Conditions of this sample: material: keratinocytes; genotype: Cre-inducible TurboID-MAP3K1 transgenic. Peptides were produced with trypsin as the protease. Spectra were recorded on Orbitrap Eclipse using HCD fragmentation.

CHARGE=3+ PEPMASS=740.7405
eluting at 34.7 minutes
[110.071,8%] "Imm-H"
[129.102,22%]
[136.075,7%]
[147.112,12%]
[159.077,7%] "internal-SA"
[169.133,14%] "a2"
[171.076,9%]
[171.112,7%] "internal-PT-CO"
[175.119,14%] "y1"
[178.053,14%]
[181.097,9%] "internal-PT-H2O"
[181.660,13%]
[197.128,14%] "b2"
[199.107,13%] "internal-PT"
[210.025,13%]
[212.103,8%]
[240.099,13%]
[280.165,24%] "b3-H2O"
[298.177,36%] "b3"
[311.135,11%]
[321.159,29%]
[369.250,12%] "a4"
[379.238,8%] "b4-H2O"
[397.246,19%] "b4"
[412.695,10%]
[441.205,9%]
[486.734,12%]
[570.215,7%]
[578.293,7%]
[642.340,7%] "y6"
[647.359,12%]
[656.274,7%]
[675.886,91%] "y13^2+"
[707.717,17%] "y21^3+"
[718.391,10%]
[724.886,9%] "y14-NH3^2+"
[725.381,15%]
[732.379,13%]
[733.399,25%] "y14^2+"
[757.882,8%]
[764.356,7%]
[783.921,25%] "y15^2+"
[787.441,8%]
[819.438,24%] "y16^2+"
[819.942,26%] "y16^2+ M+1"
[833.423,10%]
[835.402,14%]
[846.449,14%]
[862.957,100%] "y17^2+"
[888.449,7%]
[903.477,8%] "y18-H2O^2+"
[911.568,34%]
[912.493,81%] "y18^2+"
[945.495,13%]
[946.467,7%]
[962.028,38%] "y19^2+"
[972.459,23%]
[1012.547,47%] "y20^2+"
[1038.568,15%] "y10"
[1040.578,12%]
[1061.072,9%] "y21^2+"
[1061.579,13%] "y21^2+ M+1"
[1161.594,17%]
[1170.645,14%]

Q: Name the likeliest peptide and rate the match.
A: VPTVVSATN[Deamidated]GRVPTVVTAHTGR (confidence 0.99)